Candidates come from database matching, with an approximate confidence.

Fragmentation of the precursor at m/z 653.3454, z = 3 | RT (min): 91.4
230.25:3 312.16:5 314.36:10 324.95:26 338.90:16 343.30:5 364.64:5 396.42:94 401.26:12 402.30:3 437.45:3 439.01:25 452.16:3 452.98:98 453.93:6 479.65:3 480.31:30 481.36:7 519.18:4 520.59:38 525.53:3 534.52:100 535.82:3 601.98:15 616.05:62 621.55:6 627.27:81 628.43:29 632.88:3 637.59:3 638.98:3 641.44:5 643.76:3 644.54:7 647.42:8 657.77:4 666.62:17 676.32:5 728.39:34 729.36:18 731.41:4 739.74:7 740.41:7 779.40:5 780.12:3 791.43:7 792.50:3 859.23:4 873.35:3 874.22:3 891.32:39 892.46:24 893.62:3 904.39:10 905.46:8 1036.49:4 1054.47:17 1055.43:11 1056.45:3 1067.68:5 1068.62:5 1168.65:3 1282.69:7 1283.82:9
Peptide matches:
1. [+229.1629]-LHPVDIYYTPEPER, 0.99
Mass error: -0.2 ppm
Bond coverage: 9 of 13
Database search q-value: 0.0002
Protein: RNA helicase (PAPYR_278, A0ABQ8UVB4)
Location: 1280-1293
Measured neutral mass: 1957.014 Da
Stretches of unproven order: P3-V4, P10-E11, P12-R14
Marked peaks: {"y3+": 401.26, "y5+": 627.27, "y5++": 314.36, "y6+": 728.39, "y6++": 364.64, "y7+": 891.32, "y8+": 1054.47, "y10+": 1282.69, "b1+": 343.30, "b2+": 480.31, "b4+": 676.32, "b4++": 338.90, "b5+": 791.43, "b5++": 396.42, "b6+": 904.39, "b6++": 452.98, "b7+": 1067.68, "b7++": 534.52, "b8++": 616.05, "b9++": 666.62, "b11++": 779.40, "y7-H2O+": 873.35, "y8-H2O+": 1036.49, "precursor-H2O+++": 647.42, "y3+ iso1": 402.30, "b2+ iso1": 481.36, "y5+ iso1": 628.43, "y6+ iso1": 729.36, "b5+ iso1": 792.50, "y8+ iso1": 1055.43}

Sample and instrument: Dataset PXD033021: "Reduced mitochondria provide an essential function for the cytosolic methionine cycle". Sample from Paratrimastix pyriformis. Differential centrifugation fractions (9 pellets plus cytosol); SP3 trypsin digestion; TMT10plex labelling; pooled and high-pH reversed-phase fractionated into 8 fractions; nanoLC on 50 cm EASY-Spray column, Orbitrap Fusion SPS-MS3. Recorded for this sample: material: cells; tmt channels: differential centrifugation subcellular fractions (LOPIT). Enzyme: trypsin. Acquisition details: instrument Orbitrap Fusion, fragmentation CID. Fragments were measured at unit resolution, so match them within 0.5 m/z.